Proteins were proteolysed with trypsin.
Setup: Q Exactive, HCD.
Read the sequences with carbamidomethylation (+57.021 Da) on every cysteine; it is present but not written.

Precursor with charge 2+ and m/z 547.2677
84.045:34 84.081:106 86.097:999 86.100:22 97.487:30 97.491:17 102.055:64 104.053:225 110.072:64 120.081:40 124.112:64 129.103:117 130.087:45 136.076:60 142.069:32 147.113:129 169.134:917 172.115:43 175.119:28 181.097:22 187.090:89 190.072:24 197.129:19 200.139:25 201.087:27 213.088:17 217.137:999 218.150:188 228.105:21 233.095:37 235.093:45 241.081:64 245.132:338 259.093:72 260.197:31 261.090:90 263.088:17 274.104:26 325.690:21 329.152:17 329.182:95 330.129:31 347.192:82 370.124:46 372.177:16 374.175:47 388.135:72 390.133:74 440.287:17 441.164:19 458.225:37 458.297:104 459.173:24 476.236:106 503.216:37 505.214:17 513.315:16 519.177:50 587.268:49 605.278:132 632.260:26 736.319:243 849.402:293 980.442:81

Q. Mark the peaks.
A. 86.097: L/I immonium; 217.137: a(2); 245.132: b(2); 849.402: y(7); 736.319: y(6); 104.053: M immonium; 218.150: y(2); 605.278: y(5); 147.113: y(1); 129.103: y(1)-H2O; 476.236: y(4); 84.081: K-NH3 immonium; 329.182: y(3)-H2O; 261.090: int. ME; 347.192: y(3); 980.442: y(8); 390.133: int. MEE; 388.135: int. EEE; 259.093: int. EE; 102.055: E immonium; 241.081: int. EE-H2O; 519.177: int. MEEE; 587.268: y(5)-H2O; 374.175: int. LME; 370.124: int. EEE-H2O; 130.087: y(1)-NH3; 503.216: int. LMEE; 458.225: y(4)-H2O; 233.095: int. ME-CO; 84.045: E-H2O immonium; 330.129: int. EEA; 201.087: int. EA; 200.139: y(2)-H2O; 459.173: int. EEEA; 505.214: int. MLME

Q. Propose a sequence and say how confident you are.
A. IMLMEEEAK - 99%

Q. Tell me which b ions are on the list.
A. b2.

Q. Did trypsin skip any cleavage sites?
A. No.

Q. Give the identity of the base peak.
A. m/z 86.097 is due to L/I immonium, that is, the immonium ion of leucine or isoleucine.

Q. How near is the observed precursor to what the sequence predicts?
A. The m/z should be 547.2670 in theory, so the error is +1.2 ppm.